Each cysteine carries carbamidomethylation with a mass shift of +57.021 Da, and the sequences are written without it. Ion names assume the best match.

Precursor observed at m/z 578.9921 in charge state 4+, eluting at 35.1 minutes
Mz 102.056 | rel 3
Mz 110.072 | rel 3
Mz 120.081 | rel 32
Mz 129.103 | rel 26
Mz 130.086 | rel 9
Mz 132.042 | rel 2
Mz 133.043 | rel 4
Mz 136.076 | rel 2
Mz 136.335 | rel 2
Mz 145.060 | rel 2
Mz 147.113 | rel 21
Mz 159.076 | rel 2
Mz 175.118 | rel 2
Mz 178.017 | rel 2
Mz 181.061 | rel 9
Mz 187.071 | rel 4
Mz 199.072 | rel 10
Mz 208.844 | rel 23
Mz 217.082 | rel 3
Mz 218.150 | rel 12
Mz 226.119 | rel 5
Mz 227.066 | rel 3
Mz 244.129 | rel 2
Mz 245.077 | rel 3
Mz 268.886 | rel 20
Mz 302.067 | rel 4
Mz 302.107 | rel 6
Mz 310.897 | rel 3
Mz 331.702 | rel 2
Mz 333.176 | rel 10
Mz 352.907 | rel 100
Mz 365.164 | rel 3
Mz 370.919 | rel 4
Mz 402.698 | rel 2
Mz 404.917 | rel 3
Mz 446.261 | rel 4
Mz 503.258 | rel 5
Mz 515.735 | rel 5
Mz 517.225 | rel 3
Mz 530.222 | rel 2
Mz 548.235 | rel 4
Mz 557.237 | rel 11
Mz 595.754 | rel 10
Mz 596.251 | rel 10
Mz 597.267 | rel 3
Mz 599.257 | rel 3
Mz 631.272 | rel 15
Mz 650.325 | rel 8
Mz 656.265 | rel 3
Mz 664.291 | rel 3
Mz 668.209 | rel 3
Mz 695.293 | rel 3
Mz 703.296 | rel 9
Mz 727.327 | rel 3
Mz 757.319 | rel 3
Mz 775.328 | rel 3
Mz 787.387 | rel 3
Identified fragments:
147.113 → y1
503.258 → y5
650.325 → y6
787.387 → y7
515.735 → y9++
595.754 → y10++
631.272 → y11++
703.296 → y13++
245.077 → b2
129.103 → y1-H2O
130.086 → y1-NH3
227.066 → b2-H2O
775.328 → b7-H2O
102.056 → a1
217.082 → a2
110.072 → immonium H
120.081 → immonium F
133.043 → immonium C(cam)
596.251 → y10++ M+1
Ranking:
1. EDFDKGTDGSACNEHFGNGQK - 0.90
Modified residues: only the fixed ones; Chemical formula: C94H137N29O38S; Calculated mass: 2311.9400 Da; Share of listed intensity explained: 38%

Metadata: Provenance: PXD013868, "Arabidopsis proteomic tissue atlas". Taxonomy: Arabidopsis thaliana. Recorded for this sample: strain: Columbia-0; genotype: wild type. Digestion enzyme: trypsin. The spectra come from Q Exactive HF, and fragmentation was by HCD.